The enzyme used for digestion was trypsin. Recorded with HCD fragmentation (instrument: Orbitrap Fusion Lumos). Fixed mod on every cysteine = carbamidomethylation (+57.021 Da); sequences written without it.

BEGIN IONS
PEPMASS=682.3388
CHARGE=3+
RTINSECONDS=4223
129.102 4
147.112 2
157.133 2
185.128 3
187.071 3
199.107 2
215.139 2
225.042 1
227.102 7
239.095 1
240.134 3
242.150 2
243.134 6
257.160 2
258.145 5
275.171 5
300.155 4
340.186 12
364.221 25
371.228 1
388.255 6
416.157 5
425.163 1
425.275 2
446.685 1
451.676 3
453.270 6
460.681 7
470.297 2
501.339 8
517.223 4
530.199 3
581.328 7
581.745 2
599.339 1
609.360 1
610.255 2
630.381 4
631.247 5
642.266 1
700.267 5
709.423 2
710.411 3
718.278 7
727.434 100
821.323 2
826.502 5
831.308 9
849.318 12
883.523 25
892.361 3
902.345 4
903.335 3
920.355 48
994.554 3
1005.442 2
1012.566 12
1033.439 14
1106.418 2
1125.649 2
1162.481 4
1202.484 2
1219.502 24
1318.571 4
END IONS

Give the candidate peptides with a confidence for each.
#1 DYHNTSMALEGVPELLQK	confident

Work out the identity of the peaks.
129.102 y_1-H2O | 147.112 y_1 | 157.133 int(AL-CO) | 185.128 int(AL) | 187.071 int(EG) | 199.107 int(PE-CO) | 215.139 int(LE-CO) | 227.102 int(PE) | 242.150 int(LQ) | 243.134 int(LE) | 257.160 y_2-H2O | 258.145 y_2-NH3 | 275.171 y_2 | 300.155 int(LEG) | 340.186 int(PEL) | 364.221 y_6²⁺ | 371.228 y_3-NH3 | 388.255 y_3 | 416.157 b_3 | 425.163 b_7²⁺ | 451.676 b_8-H2O²⁺ | 453.270 int(PELL) | 460.681 b_8²⁺ | 501.339 y_4 | 517.223 b_9²⁺ | 530.199 b_4 | 581.328 int(PELLQ) | 581.745 b_10²⁺ | 610.255 b_11²⁺ | 630.381 y_5 | 631.247 b_5 | 700.267 b_6-H2O | 709.423 y_6-H2O | 710.411 y_6-NH3 | 718.278 b_6 | 727.434 y_6 | 821.323 a_7 | 826.502 y_7 | 831.308 b_7-H2O | 849.318 b_7 | 883.523 y_8 | 892.361 a_8 | 902.345 b_8-H2O | 903.335 b_8-NH3 | 920.355 b_8 | 994.554 y_9-H2O | 1005.442 a_9 | 1012.566 y_9 | 1033.439 b_9 | 1125.649 y_10 | 1162.481 b_10 | 1202.484 b_11-NH3 | 1219.502 b_11 | 1318.571 b_12

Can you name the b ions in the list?
b3, b4, b5, b6, b7, b8, b9, b10, b11 and b12.